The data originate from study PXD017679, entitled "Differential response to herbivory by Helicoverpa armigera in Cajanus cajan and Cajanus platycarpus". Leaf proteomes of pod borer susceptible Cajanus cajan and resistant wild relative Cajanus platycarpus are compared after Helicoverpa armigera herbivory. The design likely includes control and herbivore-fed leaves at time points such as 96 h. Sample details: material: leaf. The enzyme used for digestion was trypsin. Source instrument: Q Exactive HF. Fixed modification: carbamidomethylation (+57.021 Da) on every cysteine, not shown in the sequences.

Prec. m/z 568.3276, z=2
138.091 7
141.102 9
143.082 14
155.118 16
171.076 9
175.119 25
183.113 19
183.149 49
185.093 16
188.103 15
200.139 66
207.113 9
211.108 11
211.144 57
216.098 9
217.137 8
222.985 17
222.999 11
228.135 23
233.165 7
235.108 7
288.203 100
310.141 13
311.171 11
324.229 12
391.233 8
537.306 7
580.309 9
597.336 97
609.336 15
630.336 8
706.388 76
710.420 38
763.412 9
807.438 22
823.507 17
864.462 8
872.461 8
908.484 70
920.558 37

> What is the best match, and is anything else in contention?
NTPLLPPDIR
Estimated confidence: 99%

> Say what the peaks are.
175.12 → y1
188.10 → a2
216.10 → b2
288.20 → y2
310.14 → PPD internal
324.23 → PLL internal
580.31 → y5-NH3
597.34 → y5
710.42 → y6
823.51 → y7
920.56 → y8
Probable co-eluting peptide: NLTTPSIFSR (2+, m/z 568.31): b2 228.14, y5 609.34, y6 706.39, y7 807.44, y8 908.48